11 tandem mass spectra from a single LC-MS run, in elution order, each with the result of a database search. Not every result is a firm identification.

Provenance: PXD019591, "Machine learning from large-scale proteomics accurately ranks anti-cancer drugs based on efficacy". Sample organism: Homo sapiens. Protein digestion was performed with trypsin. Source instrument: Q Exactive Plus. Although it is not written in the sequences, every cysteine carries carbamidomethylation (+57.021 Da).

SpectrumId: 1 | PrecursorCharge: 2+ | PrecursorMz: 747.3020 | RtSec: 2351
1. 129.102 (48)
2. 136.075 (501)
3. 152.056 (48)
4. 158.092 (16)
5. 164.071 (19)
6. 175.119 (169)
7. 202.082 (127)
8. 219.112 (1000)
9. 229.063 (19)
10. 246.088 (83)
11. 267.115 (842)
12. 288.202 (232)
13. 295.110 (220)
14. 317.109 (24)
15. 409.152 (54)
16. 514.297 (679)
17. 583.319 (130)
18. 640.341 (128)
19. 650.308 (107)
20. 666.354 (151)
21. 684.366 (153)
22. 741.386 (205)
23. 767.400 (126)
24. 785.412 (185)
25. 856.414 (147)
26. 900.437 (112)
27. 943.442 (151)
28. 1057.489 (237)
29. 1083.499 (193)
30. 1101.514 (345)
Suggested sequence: YMNSDTTS[Phospho]PELR (firm, 98%)
Modified residues: phosphorylation on S8
Monoisotopic mass: 1492.5905 Da
From protein: Paired amphipathic helix protein Sin3a (SIN3A, Q96ST3)
Taxon: Homo sapiens
Marked peaks: 175.12 [y1]; 288.20 [y2]; 514.30 [y4]; 295.11 [b2]; 409.15 [b3]; 158.09 [y1-NH3]; 583.32 [y5-H3PO4]; 684.37 [y6-H3PO4]; 785.41 [y7-H3PO4]; 900.44 [y8-H3PO4]; 1101.51 [y10-H3PO4]; 267.12 [a2]; 202.08 [internal NS]; 246.09 [internal MN]; 317.11 [internal NSD]; 136.08 [Y immonium]

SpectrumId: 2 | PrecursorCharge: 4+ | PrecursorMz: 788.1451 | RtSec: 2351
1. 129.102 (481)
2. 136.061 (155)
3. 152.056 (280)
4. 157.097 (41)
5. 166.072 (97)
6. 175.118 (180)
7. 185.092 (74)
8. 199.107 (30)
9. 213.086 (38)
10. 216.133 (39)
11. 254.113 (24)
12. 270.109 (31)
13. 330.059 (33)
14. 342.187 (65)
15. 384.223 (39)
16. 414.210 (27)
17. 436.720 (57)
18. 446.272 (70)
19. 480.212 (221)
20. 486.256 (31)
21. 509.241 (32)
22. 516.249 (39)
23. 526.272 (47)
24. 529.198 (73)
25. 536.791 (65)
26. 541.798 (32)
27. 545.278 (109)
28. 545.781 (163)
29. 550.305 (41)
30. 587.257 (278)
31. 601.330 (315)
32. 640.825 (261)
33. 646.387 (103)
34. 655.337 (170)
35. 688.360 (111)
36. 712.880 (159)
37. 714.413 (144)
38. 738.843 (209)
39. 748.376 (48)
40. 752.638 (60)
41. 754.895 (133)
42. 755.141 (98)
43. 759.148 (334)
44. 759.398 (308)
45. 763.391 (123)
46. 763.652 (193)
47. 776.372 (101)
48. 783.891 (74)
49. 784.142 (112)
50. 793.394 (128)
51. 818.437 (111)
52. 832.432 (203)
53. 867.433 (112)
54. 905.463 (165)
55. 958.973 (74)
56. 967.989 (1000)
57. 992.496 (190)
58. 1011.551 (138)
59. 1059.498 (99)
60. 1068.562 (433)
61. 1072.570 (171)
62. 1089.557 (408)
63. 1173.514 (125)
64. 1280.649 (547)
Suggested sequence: QGRPSPTS[Phospho]PVKPSSPASKPDGPAELPLTDR (fair, 65%); or QGRPSPT[Phospho]SPVKPSSPASKPDGPAELPLTDR (speculative, 15%)
Marked peaks, taking the likeliest candidate: 175.12 [y1]; 601.33 [y5]; 714.41 [y6]; 1011.55 [y9]; 1068.56 [y10]; 1280.65 [y12]; 640.83 [y12^2+]; 832.43 [y16^2+]; 967.99 [y19^2+]; 688.36 [y20^3+]; 342.19 [b3]; 526.27 [b5]; 992.50 [b29^3+]; 867.43 [y17-NH3^2+]; 1072.57 [y21-H2O^2+]; 509.24 [b5-NH3]; 793.39 [b8-H3PO4]; 763.65 [precursor-H3PO4^4+]; 783.89 [precursor-NH3^4+]; 157.10 [internal PS-CO]; 185.09 [internal PS]; 199.11 [internal PT]; 213.09 [internal PD]; 216.13 [internal SK]; 270.11 [internal PDG]; 384.22 [internal PASK]; 784.14 [precursor-NH3^4+ isotope]

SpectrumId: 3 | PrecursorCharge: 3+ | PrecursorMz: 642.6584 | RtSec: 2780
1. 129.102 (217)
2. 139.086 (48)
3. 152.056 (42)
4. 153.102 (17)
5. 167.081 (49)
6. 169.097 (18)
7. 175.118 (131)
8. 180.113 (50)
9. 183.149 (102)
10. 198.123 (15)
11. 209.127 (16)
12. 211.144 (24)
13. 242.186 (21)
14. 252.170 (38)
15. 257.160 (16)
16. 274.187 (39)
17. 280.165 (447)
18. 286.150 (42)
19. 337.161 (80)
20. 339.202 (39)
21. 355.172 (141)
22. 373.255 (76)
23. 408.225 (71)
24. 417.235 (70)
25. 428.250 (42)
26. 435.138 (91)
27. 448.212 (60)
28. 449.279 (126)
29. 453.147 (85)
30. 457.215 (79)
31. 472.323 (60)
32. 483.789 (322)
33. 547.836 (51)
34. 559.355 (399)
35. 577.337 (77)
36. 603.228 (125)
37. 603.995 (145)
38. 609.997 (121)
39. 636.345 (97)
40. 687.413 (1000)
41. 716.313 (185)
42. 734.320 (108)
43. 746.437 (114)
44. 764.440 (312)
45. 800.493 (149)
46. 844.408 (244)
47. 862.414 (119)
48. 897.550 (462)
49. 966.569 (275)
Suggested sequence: ERS[Phospho]PALKS[Phospho]PLQSVVVR (firm, 99%)
Modified residues: phosphorylation on S3 and phosphorylation on S8
Monoisotopic mass: 1924.9537 Da
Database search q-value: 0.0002
From protein: Thyroid hormone receptor-associated protein 3 (THRAP3, Q9Y2W1)
Taxon: Homo sapiens
Marked peaks: 175.12 [y1]; 274.19 [y2]; 373.26 [y3]; 472.32 [y4]; 559.36 [y5]; 687.41 [y6]; 800.49 [y7]; 897.55 [y8]; 449.28 [y8^2+]; 286.15 [b2]; 453.15 [b3]; 734.32 [b6]; 862.41 [b7]; 257.16 [y2-NH3]; 966.57 [y9-H3PO4]; 483.79 [y9-H3PO4^2+]; 547.84 [y10-H3PO4^2+]; 355.17 [b3-H3PO4]; 435.14 [b3-H2O]; 603.23 [b5-H2O]; 636.35 [b6-H3PO4]; 716.31 [b6-H2O]; 764.44 [b7-H3PO4]; 844.41 [b7-H2O]; 610.00 [precursor-H3PO4^3+]; 169.10 [internal PA]; 183.15 [internal PL-CO]; 211.14 [internal PL]; 242.19 [internal LK]; 339.20 [internal PLQ]; 428.25 [internal LQSV]

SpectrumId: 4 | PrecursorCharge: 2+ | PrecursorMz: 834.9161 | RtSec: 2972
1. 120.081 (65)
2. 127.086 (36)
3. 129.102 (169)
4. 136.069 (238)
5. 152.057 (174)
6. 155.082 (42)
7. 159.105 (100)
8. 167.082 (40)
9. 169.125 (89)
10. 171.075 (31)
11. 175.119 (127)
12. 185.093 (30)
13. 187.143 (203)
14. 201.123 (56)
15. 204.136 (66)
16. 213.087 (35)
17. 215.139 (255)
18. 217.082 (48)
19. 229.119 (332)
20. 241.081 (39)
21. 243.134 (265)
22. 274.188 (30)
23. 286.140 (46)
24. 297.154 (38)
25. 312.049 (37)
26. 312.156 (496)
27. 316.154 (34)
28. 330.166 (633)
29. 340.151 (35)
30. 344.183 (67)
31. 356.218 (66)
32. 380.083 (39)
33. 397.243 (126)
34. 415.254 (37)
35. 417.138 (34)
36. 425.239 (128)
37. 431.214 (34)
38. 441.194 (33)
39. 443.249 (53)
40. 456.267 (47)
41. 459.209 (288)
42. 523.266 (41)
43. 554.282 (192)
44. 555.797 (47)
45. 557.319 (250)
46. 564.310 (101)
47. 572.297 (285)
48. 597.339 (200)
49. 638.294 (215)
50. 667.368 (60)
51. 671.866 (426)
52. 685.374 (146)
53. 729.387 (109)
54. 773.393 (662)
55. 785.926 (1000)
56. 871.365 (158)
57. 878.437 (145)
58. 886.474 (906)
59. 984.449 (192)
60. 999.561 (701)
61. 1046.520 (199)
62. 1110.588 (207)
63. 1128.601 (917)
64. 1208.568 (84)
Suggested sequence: IDTIEIITDRQS[Phospho]GK (firm, 98%)
Modified residues: phosphorylation on S12
Monoisotopic mass: 1667.8131 Da
From protein: Heterogeneous nuclear ribonucleoproteins A2/B1 (HNRNPA2B1, P22626)
Taxon: Homo sapiens
Marked peaks: 204.14 [y2]; 871.37 [y7]; 984.45 [y8]; 229.12 [b2]; 330.17 [b3]; 443.25 [b4]; 572.30 [b5]; 685.37 [b6]; 129.10 [y1-H2O]; 557.32 [y5-H3PO4]; 773.39 [y7-H3PO4]; 886.47 [y8-H3PO4]; 999.56 [y9-H3PO4]; 1128.60 [y10-H3PO4]; 1208.57 [y10-H2O]; 671.87 [y12-H3PO4^2+]; 729.39 [y13-H3PO4^2+]; 312.16 [b3-H2O]; 425.24 [b4-H2O]; 554.28 [b5-H2O]; 667.37 [b6-H2O]; 201.12 [a2]; 415.25 [a4]; 785.93 [precursor-H3PO4^2+]; 187.14 [internal TI-CO]; 215.14 [internal TI]; 217.08 [internal DT]; 243.13 [internal IE]; 344.18 [internal TIE]; 356.22 [internal IEI]; 459.21 [internal DTIE]

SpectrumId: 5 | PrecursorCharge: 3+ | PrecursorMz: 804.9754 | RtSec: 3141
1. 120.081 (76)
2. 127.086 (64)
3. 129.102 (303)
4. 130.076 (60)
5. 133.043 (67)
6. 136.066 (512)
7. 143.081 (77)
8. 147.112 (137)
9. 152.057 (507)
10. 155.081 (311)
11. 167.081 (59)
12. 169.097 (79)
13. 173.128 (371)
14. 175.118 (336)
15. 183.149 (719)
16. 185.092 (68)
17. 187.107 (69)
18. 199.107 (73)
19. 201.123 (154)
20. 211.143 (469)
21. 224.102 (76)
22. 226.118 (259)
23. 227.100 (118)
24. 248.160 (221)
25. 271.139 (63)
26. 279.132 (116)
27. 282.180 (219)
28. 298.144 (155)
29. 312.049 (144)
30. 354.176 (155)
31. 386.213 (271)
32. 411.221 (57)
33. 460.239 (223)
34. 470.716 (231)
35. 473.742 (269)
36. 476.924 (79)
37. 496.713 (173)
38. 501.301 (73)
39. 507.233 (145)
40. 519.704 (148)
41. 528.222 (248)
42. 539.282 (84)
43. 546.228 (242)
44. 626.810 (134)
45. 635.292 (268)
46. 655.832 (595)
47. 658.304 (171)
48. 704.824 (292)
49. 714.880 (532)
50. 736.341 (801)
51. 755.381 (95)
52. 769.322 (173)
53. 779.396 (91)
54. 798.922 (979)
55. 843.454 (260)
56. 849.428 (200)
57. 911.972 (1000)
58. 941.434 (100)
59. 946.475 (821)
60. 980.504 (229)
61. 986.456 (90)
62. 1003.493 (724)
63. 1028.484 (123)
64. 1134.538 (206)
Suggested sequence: [Acetyl]-AS[Phospho]PEHPGS[Phospho]PGCMGPITQCTAR (good, 90%)
Modified residues: acetylation on the N-terminus, phosphorylation on S2 and phosphorylation on S8
Monoisotopic mass: 2411.9099 Da
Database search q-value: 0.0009
From protein: Sorting nexin-20 (SNX20, Q7Z614)
Taxon: Homo sapiens
Marked peaks: 175.12 [y1]; 507.23 [y4]; 635.29 [y5]; 736.34 [y6]; 849.43 [y7]; 946.48 [y8]; 473.74 [y8^2+]; 1003.49 [y9]; 1134.54 [y10]; 546.23 [b5-H3PO4]; 133.04 [C(cam) immonium]

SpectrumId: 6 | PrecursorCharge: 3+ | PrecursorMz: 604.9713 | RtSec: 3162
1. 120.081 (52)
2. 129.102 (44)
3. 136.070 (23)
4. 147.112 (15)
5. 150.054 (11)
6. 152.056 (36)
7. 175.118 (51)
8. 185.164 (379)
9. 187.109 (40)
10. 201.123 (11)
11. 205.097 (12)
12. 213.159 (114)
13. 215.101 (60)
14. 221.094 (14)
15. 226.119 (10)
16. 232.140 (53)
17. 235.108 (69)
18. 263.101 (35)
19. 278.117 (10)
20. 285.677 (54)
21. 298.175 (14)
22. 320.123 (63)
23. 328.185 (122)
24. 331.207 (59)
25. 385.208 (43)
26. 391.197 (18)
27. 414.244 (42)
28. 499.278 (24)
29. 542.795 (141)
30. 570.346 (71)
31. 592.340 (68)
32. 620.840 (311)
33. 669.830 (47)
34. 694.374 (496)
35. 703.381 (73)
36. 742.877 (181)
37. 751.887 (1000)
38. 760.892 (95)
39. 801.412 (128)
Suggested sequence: LVDFGVSAQLDRT[Phospho]VGR (firm, 98%)
Modified residues: phosphorylation on T13
Monoisotopic mass: 1811.8931 Da
Marked peaks: 175.12 [y1]; 232.14 [y2]; 331.21 [y3]; 669.83 [y12^2+]; 213.16 [b2]; 328.19 [b3]; 414.24 [y4-H3PO4]; 570.35 [y5-H3PO4]; 285.68 [y5-H3PO4^2+]; 499.28 [y9-H3PO4^2+]; 542.80 [y10-H3PO4^2+]; 620.84 [y12-H3PO4^2+]; 694.37 [y13-H3PO4^2+]; 751.89 [y14-H3PO4^2+]; 185.16 [a2]; 187.11 [internal VS]; 205.10 [internal FG]; 215.10 [internal VD]; 235.11 [internal DF-CO]; 263.10 [internal DF]; 320.12 [internal DFG]; 391.20 [internal FGVS]; 120.08 [F immonium]

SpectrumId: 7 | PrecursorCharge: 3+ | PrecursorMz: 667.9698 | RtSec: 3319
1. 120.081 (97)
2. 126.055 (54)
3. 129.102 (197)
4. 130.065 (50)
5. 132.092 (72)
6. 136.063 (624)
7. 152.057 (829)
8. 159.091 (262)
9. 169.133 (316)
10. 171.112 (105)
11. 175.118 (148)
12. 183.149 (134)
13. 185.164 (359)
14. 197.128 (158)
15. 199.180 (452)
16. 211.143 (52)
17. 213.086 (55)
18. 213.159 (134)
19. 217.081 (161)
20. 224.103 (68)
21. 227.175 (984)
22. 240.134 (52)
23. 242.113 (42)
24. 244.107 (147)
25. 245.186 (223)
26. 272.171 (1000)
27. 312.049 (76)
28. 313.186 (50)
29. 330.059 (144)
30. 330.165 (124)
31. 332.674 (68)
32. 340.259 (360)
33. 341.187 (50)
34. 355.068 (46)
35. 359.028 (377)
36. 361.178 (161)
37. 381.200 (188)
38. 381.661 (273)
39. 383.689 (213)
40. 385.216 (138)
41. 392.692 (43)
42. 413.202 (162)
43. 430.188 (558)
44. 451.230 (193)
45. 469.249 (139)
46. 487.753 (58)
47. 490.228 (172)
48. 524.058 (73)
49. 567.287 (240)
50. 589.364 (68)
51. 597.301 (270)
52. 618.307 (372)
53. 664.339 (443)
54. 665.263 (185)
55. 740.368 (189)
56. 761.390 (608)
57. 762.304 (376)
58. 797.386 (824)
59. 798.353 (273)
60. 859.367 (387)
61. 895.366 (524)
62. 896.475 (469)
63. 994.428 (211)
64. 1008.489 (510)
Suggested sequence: GSPVSEIGWETPPPES[Phospho]PR (good, 90%)
Modified residues: phosphorylation on S16
Monoisotopic mass: 2000.8881 Da
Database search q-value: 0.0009
From protein: Beta-1-syntrophin (SNTB1, Q13884)
Taxon: Homo sapiens
Marked peaks: 175.12 [y1]; 272.17 [y2]; 665.26 [y5]; 381.66 [y6^2+]; 859.37 [y7]; 430.19 [y7^2+]; 242.11 [b3]; 567.29 [y5-H3PO4]; 664.34 [y6-H3PO4]; 332.67 [y6-H3PO4^2+]; 761.39 [y7-H3PO4]; 381.20 [y7-H3PO4^2+]; 224.10 [b3-H2O]; 330.17 [internal SEI]; 413.20 [internal PVSE]; 159.09 [W immonium]

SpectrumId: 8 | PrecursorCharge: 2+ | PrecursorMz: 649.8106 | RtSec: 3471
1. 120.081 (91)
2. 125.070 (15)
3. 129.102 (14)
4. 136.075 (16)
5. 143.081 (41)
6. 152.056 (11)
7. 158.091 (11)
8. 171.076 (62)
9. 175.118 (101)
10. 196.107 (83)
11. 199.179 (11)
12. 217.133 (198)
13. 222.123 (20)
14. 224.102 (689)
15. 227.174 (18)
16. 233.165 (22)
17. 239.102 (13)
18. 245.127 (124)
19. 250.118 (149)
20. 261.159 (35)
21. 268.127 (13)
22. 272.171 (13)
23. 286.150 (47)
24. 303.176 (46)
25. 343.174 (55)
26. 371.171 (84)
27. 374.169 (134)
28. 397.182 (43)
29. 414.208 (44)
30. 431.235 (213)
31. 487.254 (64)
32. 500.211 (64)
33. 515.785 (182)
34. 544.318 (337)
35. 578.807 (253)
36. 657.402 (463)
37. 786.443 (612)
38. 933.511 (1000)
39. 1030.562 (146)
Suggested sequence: ST[Phospho]PFELIQQR (fair, 70%); or S[Phospho]TPFELIQQR (speculative, 30%)
From protein: Tyrosine-protein phosphatase non-receptor type 22 (PTPN22, Q9Y2R2)
Taxon: Homo sapiens
Marked peaks, taking the likeliest candidate: 175.12 [y1]; 303.18 [y2]; 431.24 [y3]; 544.32 [y4]; 657.40 [y5]; 786.44 [y6]; 933.51 [y7]; 1030.56 [y8]; 515.79 [y8^2+]; 158.09 [y1-NH3]; 286.15 [y2-NH3]; 414.21 [y3-NH3]; 171.08 [b2-H3PO4]; 268.13 [b3-H3PO4]; 199.18 [internal LI-CO]; 217.13 [internal PF-CO]; 227.17 [internal LI]; 245.13 [internal PF]; 374.17 [internal PFE]; 487.25 [internal PFEL]; 120.08 [F immonium]

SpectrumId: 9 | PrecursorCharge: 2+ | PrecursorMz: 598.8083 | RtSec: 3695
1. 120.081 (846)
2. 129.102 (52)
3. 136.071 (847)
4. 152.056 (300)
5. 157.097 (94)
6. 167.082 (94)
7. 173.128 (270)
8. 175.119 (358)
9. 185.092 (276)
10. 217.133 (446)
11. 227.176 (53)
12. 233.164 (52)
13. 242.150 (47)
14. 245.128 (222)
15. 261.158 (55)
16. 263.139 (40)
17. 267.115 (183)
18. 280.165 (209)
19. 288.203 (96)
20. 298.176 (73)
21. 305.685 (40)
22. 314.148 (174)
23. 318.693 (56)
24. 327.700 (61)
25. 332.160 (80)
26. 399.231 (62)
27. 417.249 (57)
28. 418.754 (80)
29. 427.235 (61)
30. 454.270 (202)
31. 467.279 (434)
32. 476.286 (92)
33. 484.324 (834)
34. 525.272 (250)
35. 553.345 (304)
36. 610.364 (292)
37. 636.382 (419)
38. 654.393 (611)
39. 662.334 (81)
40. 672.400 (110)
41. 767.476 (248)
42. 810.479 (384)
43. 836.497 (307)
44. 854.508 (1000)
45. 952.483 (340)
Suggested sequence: FPSLTS[Phospho]PVLR (firm, 98%)
Modified residues: phosphorylation on S6
Monoisotopic mass: 1195.6002 Da
From protein: NHS-like protein 2 (NHSL2, Q5HYW2)
Taxon: Homo sapiens
Marked peaks: 175.12 [y1]; 288.20 [y2]; 484.32 [y4]; 952.48 [y8]; 525.27 [y9^2+]; 245.13 [b2]; 332.16 [b3]; 553.35 [y5-H3PO4]; 654.39 [y6-H3PO4]; 327.70 [y6-H3PO4^2+]; 767.48 [y7-H3PO4]; 854.51 [y8-H3PO4]; 476.29 [y9-H3PO4^2+]; 314.15 [b3-H2O]; 427.24 [b4-H2O]; 217.13 [a2]; 157.10 [internal PS-CO]; 167.08 [internal PS-H2O]; 185.09 [internal PS]; 280.17 [internal PSL-H2O]; 298.18 [internal PSL]; 120.08 [F immonium]

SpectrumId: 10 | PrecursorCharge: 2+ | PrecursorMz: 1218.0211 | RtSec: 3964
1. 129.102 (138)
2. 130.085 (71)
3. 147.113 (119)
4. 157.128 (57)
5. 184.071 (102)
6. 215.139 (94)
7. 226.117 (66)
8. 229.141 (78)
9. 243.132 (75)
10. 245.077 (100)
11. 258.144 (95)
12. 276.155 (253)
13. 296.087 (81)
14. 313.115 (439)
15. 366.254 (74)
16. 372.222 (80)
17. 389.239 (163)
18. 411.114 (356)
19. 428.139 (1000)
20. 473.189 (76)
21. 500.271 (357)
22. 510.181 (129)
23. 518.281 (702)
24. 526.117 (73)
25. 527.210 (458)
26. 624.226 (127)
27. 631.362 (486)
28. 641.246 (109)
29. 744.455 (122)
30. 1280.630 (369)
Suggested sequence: S[Phospho]NEDVNSSELDEEYLIELEK (firm, 99%)
Modified residues: phosphorylation on S1
Monoisotopic mass: 2434.0312 Da
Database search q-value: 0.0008
From protein: Tetratricopeptide repeat protein 1 (TTC1, Q99614)
Taxon: Homo sapiens
Marked peaks: 147.11 [y1]; 276.16 [y2]; 389.24 [y3]; 518.28 [y4]; 631.36 [y5]; 744.46 [y6]; 1280.63 [y10]; 526.12 [b4]; 129.10 [y1-H2O]; 130.09 [y1-NH3]; 258.14 [y2-H2O]; 500.27 [y4-H2O]; 184.07 [b2-H3PO4]; 313.12 [b3-H3PO4]; 428.14 [b4-H3PO4]; 527.21 [b5-H3PO4]; 641.25 [b6-H3PO4]; 215.14 [internal EL-CO]; 243.13 [internal EL]; 245.08 [internal ED]

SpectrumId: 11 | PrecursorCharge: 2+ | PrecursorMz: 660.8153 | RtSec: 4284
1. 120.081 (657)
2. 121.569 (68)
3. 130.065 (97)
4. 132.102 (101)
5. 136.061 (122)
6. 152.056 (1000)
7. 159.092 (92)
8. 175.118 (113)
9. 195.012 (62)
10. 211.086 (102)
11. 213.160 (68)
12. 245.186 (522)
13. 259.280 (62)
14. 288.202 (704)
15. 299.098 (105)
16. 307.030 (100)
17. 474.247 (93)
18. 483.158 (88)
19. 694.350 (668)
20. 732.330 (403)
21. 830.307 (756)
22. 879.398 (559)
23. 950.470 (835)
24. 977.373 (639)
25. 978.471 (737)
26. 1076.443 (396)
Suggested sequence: RFS[Phospho]TEEFVLL (tentative, 50%); or RFST[Phospho]EEFVLL (tentative, 50%)
From protein: Cysteine protease ATG4C (ATG4C, Q96DT6)
Taxon: Homo sapiens
Marked peaks, taking the likeliest candidate: 132.10 [y1]; 245.19 [y2]; 830.31 [b6]; 977.37 [b7]; 1076.44 [b8]; 474.25 [b4-H3PO4]; 732.33 [b6-H3PO4]; 879.40 [b7-H3PO4]; 978.47 [b8-H3PO4]; 213.16 [internal VL]; 120.08 [F immonium]